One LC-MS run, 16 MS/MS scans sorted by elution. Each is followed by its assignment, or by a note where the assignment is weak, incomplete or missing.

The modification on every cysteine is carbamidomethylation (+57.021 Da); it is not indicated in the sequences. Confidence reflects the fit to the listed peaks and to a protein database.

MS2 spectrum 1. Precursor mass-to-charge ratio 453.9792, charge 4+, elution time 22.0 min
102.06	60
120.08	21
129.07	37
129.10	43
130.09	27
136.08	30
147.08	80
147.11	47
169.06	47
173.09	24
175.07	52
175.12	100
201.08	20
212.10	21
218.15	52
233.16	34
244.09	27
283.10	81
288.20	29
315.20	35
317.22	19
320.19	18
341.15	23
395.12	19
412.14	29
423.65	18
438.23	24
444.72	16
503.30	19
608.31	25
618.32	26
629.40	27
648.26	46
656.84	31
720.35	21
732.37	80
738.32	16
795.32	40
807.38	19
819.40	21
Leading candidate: AEAASAPGGVEEDPEKKK [90%]
Observed mass: 1811.888 Da
Marked peaks: 102.06 is imm E | 129.10 is y1-18 | 130.09 is y1-17 | 147.11 is y1 | 173.09 is a2 | 201.08 is b2 | 315.20 is y5(2+) | 438.23 is y12(3+) | 608.31 is y11(2+) | 629.40 is y5 | 656.84 is y12(2+)
Probably mixed in: SSNDWVAK/2 at m/z 453.72, with 175.07 is b2 | 218.15 is y2 | 317.22 is y3 | 503.30 is y4 | 618.32 is y5 | 732.37 is y6 | 819.40 is y7

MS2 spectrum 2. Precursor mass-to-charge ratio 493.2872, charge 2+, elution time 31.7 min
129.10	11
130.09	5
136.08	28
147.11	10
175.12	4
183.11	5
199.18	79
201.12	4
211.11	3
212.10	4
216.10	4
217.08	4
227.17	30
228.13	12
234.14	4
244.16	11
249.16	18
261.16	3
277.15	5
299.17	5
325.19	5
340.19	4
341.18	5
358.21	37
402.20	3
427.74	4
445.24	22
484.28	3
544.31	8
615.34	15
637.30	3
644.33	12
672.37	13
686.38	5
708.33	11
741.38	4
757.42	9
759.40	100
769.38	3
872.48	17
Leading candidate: ILSGAVSPNK [99%]
Observed mass: 984.560 Da
Marked peaks: 129.10 is y1-18 | 130.09 is y1-17 | 147.11 is y1 | 183.11 is int LS-18 | 199.18 is a2 | 201.12 is int LS | 212.10 is int PN | 216.10 is int SGA | 227.17 is b2 | 228.13 is int GAV | 261.16 is y2 | 299.17 is y6-18(2+) | 340.19 is y3-18 | 341.18 is y3-17 | 358.21 is y3 | 427.74 is y9-18(2+) | 445.24 is y4 | 484.28 is precursor-18(2+) | 544.31 is y5 | 615.34 is y6 | 672.37 is y7 | 741.38 is y8-18 | 759.40 is y8 | 872.48 is y9

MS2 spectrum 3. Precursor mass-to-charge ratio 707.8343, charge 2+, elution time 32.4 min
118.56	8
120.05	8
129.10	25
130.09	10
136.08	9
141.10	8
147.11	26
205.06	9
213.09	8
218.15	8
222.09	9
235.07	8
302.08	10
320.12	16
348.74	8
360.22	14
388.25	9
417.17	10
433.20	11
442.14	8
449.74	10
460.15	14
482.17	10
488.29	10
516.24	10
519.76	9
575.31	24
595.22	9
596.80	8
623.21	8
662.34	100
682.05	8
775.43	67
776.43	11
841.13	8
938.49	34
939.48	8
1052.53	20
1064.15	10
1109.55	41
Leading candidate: ASM[+15.9949]GNYISSQNVK [99%]
Observed mass: 1413.654 Da
Marked peaks: 129.10 is y1-18 | 130.09 is y1-17 | 136.08 is imm Y | 147.11 is y1 | 205.06 is int M[+15.9949]G | 235.07 is int SM[+15.9949] | 360.22 is y3 | 417.17 is int SSQN | 460.15 is b5-17 | 482.17 is int M[+15.9949]GNY | 488.29 is y4 | 575.31 is y5 | 623.21 is b6-17 | 662.34 is y6 | 775.43 is y7 | 938.49 is y8 | 1052.53 is y9 | 1109.55 is y10

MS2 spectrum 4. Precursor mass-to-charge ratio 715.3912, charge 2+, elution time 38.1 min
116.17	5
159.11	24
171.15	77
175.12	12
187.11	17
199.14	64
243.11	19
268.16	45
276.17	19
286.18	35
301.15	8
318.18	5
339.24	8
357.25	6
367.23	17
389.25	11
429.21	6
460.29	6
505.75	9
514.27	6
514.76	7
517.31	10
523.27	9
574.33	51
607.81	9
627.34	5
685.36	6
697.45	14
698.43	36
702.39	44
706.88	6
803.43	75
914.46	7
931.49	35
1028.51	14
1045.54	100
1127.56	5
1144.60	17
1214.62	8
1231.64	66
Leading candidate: VVSVNQTQGGAITR [99%]
Observed mass: 1428.768 Da
Marked peaks: 159.11 is int VS-28 | 171.15 is a2 | 175.12 is y1 | 187.11 is int VS | 199.14 is b2 | 243.11 is int NQ | 268.16 is b3-18 | 276.17 is y2 | 286.18 is b3 | 301.15 is int SVN | 367.23 is b4-18 | 389.25 is y3 | 429.21 is int SVNQ | 460.29 is y4 | 514.27 is y10-18(2+) | 514.76 is y10-17(2+) | 517.31 is y5 | 523.27 is y10(2+) | 574.33 is y6 | 607.81 is y12-17(2+) | 627.34 is b6 | 685.36 is y7-17 | 702.39 is y7 | 706.88 is precursor-17(2+) | 803.43 is y8 | 914.46 is y9-17 | 931.49 is y9 | 1028.51 is y10-17 | 1045.54 is y10 | 1144.60 is y11 | 1214.62 is y12-17 | 1231.64 is y12

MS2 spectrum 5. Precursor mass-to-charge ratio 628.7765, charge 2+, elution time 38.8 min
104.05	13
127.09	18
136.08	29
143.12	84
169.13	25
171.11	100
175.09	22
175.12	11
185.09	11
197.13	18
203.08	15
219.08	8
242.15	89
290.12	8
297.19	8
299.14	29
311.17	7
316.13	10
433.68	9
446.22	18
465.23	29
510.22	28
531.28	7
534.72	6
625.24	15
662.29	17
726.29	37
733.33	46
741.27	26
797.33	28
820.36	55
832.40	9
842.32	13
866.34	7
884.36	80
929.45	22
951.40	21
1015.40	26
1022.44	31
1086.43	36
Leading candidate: AVAMSATDGM[+15.9949]MR [50%]; alternatively AVAMSATDGMM[+15.9949]R [45%]
Observed mass: 1255.538 Da
Marked peaks (top candidate): 104.05 is imm M | 143.12 is a2 | 171.11 is b2 | 175.09 is int AM-28 | 175.12 is y1 | 203.08 is int AM | 219.08 is int MS | 242.15 is b3 | 290.12 is int AMS | 433.68 is y8-18(2+) | 446.22 is y4-64 | 510.22 is y4 | 534.72 is y10-18(2+) | 625.24 is y5 | 662.29 is y6-64 | 726.29 is y6 | 797.33 is y7 | 820.36 is y8-64 | 866.34 is y8-18 | 884.36 is y8 | 951.40 is y9-64 | 1015.40 is y9 | 1022.44 is y10-64 | 1086.43 is y10
Probably mixed in: YYPVSDSPAEK/2 at m/z 628.30, with 531.28 is y5 | 733.33 is y7 | 832.40 is y8 | 929.45 is y9

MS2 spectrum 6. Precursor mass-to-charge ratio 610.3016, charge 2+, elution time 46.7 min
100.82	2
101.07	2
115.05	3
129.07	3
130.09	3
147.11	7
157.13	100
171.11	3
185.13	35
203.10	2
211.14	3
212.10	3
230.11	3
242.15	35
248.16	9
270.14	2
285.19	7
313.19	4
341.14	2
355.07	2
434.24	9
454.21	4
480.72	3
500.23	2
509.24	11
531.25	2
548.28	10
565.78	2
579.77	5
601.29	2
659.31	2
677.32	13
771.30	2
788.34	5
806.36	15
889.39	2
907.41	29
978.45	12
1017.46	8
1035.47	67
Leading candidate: ALGATEENWTK [99%]
Observed mass: 1218.589 Da
Marked peaks: 101.07 is int GA-28 | 129.07 is int GA | 130.09 is y1-17 | 147.11 is y1 | 157.13 is a2 | 171.11 is int LG | 185.13 is b2 | 212.10 is int GAT-18 | 230.11 is int GAT | 242.15 is b3 | 248.16 is y2 | 285.19 is a4 | 313.19 is b4 | 434.24 is y3 | 454.21 is y7(2+) | 480.72 is y8-18(2+) | 509.24 is y9-18(2+) | 531.25 is y4-17 | 548.28 is y4 | 565.78 is y10-18(2+) | 601.29 is precursor-18(2+) | 659.31 is y5-18 | 677.32 is y5 | 806.36 is y6 | 907.41 is y7 | 978.45 is y8 | 1017.46 is y9-18 | 1035.47 is y9

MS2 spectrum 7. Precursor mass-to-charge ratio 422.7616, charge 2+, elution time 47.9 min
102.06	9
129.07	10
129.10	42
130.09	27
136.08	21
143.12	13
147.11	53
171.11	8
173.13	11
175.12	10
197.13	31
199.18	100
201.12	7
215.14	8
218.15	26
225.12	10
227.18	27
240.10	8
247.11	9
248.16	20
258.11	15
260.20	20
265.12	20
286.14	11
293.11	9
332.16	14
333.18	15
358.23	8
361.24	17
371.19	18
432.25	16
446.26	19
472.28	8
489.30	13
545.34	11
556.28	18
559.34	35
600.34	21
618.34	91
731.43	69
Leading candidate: LLEQLTK [99%]
Observed mass: 843.509 Da
Marked peaks: 102.06 is imm E | 129.10 is y1-18 | 130.09 is y1-17 | 147.11 is y1 | 197.13 is int LT-18 | 199.18 is a2 | 215.14 is int LT | 227.18 is b2 | 240.10 is int EQ-18 | 248.16 is y2 | 258.11 is int EQ | 361.24 is y3 | 371.19 is int LEQ | 472.28 is y4-17 | 489.30 is y4 | 600.34 is y5-18 | 618.34 is y5 | 731.43 is y6

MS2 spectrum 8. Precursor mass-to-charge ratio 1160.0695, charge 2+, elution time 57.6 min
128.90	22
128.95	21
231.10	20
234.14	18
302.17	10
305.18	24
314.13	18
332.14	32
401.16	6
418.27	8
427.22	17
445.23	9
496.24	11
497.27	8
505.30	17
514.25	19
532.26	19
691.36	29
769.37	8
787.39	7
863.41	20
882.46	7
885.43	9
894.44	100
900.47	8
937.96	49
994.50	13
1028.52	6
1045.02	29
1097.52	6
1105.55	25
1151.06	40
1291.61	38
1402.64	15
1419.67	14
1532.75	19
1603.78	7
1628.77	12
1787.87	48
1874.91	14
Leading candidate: TETLSPSALQGEGGKGDGESLASK [99%]
Observed mass: 2318.124 Da
Marked peaks: 231.10 is b2 | 234.14 is y2 | 302.17 is int TLS | 305.18 is y3 | 314.13 is b3-18 | 332.14 is b3 | 418.27 is y4 | 427.22 is b4-18 | 445.23 is b4 | 497.27 is int PSALQ | 505.30 is y5 | 514.25 is b5-18 | 532.26 is b5 | 691.36 is y7 | 769.37 is b8-18 | 863.41 is y9 | 882.46 is b9-18 | 885.43 is y19-18(2+) | 894.44 is y19(2+) | 900.47 is b9 | 937.96 is y20(2+) | 994.50 is y21(2+) | 1028.52 is b10 | 1045.02 is y22(2+) | 1105.55 is y12 | 1151.06 is precursor-18(2+) | 1291.61 is y14 | 1402.64 is y15-17 | 1419.67 is y15 | 1532.75 is y16 | 1603.78 is y17 | 1628.77 is b17 | 1787.87 is y19 | 1874.91 is y20

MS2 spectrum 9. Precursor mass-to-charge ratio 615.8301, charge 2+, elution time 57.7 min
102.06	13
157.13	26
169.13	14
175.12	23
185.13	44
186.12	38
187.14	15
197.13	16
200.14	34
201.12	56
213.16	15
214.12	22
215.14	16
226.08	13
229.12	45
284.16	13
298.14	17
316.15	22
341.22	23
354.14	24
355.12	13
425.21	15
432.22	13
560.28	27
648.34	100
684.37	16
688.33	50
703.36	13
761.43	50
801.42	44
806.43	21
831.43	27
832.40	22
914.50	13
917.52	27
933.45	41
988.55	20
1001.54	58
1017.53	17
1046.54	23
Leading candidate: VESLLQQAADR selected as M+1 [90%]
Observed mass: 1229.646 Da (M+1 peak)
Marked peaks: 102.06 is imm E | 175.12 is y1 | 201.12 is a2 | 229.12 is b2 | 298.14 is b3-18 | 316.15 is b3 | 432.22 is y4 | 560.28 is y5 | 688.33 is y6 | 801.42 is y7 | 914.50 is y8 | 1001.54 is y9

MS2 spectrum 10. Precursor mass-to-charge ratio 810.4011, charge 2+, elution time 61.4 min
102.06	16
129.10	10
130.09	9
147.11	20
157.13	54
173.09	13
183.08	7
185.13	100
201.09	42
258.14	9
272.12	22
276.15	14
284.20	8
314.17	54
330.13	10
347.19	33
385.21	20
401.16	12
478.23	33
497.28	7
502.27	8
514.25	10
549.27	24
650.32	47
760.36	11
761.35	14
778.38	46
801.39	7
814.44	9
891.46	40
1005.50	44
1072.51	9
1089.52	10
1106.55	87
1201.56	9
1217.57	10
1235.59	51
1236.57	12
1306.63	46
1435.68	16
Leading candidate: LAEAETNLQTAMAEK [99%]
Observed mass: 1618.788 Da
Marked peaks: 102.06 is imm E | 129.10 is y1-18 | 130.09 is y1-17 | 147.11 is y1 | 157.13 is a2 | 173.09 is int TA | 183.08 is int AE-18 | 185.13 is b2 | 201.09 is int AE | 258.14 is y2-18 | 272.12 is int AEA | 276.15 is y2 | 314.17 is b3 | 330.13 is int EAE | 347.19 is y3 | 385.21 is b4 | 401.16 is int AEAE | 478.23 is y4 | 514.25 is b5 | 549.27 is y5 | 650.32 is y6 | 760.36 is y7-18 | 761.35 is y7-17 | 778.38 is y7 | 801.39 is precursor-18(2+) | 891.46 is y8 | 1005.50 is y9 | 1089.52 is y10-17 | 1106.55 is y10 | 1217.57 is y11-18 | 1235.59 is y11 | 1306.63 is y12 | 1435.68 is y13

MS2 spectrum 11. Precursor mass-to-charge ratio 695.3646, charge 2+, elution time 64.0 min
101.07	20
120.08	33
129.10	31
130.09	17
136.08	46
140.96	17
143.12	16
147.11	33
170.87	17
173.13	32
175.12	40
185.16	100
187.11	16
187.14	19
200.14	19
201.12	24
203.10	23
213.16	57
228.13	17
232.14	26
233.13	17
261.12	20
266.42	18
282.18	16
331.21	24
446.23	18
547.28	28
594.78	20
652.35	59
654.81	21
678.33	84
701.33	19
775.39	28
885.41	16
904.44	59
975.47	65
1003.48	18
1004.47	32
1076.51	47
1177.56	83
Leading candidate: LVTTAEDITDVGR [99%]
Observed mass: 1388.715 Da
Marked peaks: 173.13 is int VT-28 | 175.12 is y1 | 185.16 is a2 | 201.12 is int VT | 203.10 is int TT | 213.16 is b2 | 232.14 is y2 | 331.21 is y3 | 446.23 is y4 | 547.28 is y5 | 775.39 is y7 | 904.44 is y8 | 975.47 is y9 | 1076.51 is y10 | 1177.56 is y11

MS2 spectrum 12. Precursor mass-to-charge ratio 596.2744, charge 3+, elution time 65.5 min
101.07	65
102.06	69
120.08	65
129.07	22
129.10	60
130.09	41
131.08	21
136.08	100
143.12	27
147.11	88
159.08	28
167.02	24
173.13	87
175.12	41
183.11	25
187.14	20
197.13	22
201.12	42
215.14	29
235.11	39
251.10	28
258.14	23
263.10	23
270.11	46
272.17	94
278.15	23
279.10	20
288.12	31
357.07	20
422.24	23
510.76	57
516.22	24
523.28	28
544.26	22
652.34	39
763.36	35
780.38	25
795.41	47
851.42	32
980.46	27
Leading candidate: ASEIDYQEAQETFQK [99%]
Observed mass: 1785.801 Da
Marked peaks: 101.07 is imm Q | 102.06 is imm E | 120.08 is imm F | 129.10 is y1-18 | 130.09 is y1-17 | 131.08 is a2 | 136.08 is imm Y | 147.11 is y1 | 159.08 is b2 | 251.10 is int DY-28 | 258.14 is y2-17 | 270.11 is b3-18 | 279.10 is int DY | 288.12 is b3 | 422.24 is y3 | 516.22 is b5 | 523.28 is y4 | 652.34 is y5 | 763.36 is y6-17 | 780.38 is y6 | 851.42 is y7 | 980.46 is y8

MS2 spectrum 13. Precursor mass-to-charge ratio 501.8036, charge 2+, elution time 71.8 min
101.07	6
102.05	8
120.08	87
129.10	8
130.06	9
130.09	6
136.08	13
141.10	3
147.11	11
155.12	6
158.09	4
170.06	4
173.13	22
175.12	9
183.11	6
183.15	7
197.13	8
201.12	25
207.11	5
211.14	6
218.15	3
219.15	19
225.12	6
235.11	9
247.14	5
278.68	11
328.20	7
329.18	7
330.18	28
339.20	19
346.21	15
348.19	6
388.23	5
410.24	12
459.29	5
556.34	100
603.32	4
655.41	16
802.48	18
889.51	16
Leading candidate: LSFVPIQAK [99%]
Observed mass: 1001.593 Da
Marked peaks: 101.07 is imm Q | 120.08 is imm F | 129.10 is y1-18 | 130.09 is y1-17 | 147.11 is y1 | 173.13 is a2 | 183.11 is b2-18 | 183.15 is int PI-28 | 197.13 is int VP | 201.12 is b2 | 207.11 is int SF-28 | 211.14 is int PI | 218.15 is y2 | 219.15 is int FV-28 | 235.11 is int SF | 247.14 is int FV | 278.68 is y5(2+) | 328.20 is y3-18 | 329.18 is y3-17 | 330.18 is b3-18 | 339.20 is int PIQ | 346.21 is y3 | 348.19 is b3 | 410.24 is int PIQA | 459.29 is y4 | 556.34 is y5 | 655.41 is y6 | 802.48 is y7 | 889.51 is y8

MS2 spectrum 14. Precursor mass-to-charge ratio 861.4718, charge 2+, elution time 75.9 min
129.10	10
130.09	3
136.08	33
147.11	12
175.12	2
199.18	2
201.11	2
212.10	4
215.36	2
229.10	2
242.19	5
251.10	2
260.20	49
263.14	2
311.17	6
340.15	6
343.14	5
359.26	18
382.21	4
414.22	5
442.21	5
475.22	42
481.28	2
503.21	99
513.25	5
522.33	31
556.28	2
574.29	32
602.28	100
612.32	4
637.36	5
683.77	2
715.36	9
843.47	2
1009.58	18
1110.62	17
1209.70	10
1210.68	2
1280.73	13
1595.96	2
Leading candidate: MPNVAVTPVAQTQLPR [90%]
Observed mass: 1720.929 Da
Marked peaks: 175.12 is y1 | 201.11 is a2 | 229.10 is b2 | 343.14 is b3 | 414.22 is a4 | 442.21 is b4 | 513.25 is b5 | 612.32 is b6 | 1009.58 is y9 | 1110.62 is y10 | 1209.70 is y11 | 1280.73 is y12

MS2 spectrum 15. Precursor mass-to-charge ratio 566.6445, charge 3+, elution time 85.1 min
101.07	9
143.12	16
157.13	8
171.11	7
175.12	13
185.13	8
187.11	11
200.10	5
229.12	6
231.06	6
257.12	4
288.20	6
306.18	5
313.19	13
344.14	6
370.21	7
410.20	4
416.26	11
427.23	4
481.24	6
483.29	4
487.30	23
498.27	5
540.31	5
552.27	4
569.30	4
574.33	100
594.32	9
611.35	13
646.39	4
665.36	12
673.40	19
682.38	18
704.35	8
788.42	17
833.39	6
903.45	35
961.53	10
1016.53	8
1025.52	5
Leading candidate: IAQLNAAIDDVSAQLR [99%]
Observed mass: 1696.912 Da
Marked peaks: 101.07 is imm Q | 157.13 is a2 | 175.12 is y1 | 185.13 is b2 | 187.11 is int VS | 200.10 is int AQ | 229.12 is int ID | 231.06 is int DD | 257.12 is int NAA | 288.20 is y2 | 313.19 is b3 | 344.14 is int IDD | 370.21 is int LNAA | 416.26 is y3 | 427.23 is int AQLN | 487.30 is y4 | 540.31 is b5 | 574.33 is y5 | 594.32 is b6-17 | 611.35 is b6 | 665.36 is b7-17 | 673.40 is y6 | 682.38 is b7 | 788.42 is y7 | 903.45 is y8 | 1016.53 is y9 | 1025.52 is b10

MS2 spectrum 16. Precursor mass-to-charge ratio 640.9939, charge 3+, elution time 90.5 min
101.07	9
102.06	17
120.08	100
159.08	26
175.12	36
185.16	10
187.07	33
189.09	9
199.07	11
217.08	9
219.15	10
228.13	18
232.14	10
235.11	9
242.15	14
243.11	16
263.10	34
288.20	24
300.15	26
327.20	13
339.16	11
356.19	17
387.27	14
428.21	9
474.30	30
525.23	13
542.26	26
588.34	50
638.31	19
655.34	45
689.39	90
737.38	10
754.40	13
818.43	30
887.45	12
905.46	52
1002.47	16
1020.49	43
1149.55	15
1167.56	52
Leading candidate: DALQNLVFDSETNSVLR [99%]
Observed mass: 1919.960 Da
Marked peaks: 101.07 is imm Q | 102.06 is imm E | 120.08 is imm F | 159.08 is a2 | 175.12 is y1 | 187.07 is b2 | 189.09 is int SE-28 | 199.07 is int SE-18 | 217.08 is int SE | 228.13 is int NL | 235.11 is int FD-28 | 242.15 is int LQ | 243.11 is int QN | 263.10 is int FD | 288.20 is y2 | 300.15 is b3 | 327.20 is int NLV | 356.19 is int LQN | 387.27 is y3 | 428.21 is b4 | 474.30 is y4 | 525.23 is b5-17 | 542.26 is b5 | 588.34 is y5 | 638.31 is b6-17 | 655.34 is b6 | 689.39 is y6 | 737.38 is b7-17 | 754.40 is b7 | 818.43 is y7 | 887.45 is y8-18 | 905.46 is y8 | 1002.47 is y9-18 | 1020.49 is y9 | 1149.55 is y10-18 | 1167.56 is y10

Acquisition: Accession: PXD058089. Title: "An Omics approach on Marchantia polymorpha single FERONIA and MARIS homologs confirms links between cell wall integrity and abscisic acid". Sample organism: Marchantia polymorpha. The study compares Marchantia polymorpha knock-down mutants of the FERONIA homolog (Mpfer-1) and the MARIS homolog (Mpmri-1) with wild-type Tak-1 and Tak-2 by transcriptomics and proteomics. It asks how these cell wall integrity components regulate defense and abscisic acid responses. The peptides result from digestion with trypsin. The spectra come from Q Exactive Plus, and fragmentation was by HCD.